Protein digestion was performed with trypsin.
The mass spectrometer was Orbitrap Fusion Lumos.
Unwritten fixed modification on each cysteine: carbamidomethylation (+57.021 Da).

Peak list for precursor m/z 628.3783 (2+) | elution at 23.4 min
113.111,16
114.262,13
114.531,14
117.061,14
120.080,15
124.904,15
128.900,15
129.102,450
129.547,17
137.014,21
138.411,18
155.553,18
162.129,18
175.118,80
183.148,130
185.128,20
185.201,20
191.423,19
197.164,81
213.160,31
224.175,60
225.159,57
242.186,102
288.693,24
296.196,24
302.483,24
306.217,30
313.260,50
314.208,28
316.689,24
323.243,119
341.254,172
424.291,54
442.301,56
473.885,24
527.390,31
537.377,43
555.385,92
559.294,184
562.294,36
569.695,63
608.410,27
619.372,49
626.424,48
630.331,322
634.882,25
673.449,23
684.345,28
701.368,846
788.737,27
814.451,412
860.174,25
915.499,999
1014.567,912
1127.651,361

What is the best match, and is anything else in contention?
KLVTIAAGNNVR
How sure: secure

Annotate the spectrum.
175.118 = y1, 185.128 = IA internal, 213.160 = LV internal, 224.175 = b2-H2O, 225.159 = b2-NH3, 242.186 = b2, 296.196 = LVT-H2O internal, 313.260 = a3, 314.208 = LVT internal, 323.243 = b3-H2O, 341.254 = b3, 424.291 = b4-H2O, 442.301 = b4, 527.390 = a5, 537.377 = b5-H2O, 555.385 = b5, 559.294 = y5, 608.410 = b6-H2O, 619.372 = p-H2O^2, 626.424 = b6, 630.331 = y6, 684.345 = y7-NH3, 701.368 = y7, 814.451 = y8, 915.499 = y9, 1014.567 = y10, 1127.651 = y11

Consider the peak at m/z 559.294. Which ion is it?
The signal at m/z 559.294 is annotated y5: the last 5 residues (GNNVR), charge 1+.

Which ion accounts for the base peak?
It is y9 at m/z 915.499: the last 9 residues (TIAAGNNVR), charge 1+.

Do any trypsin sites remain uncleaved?
1 skipped, after K1.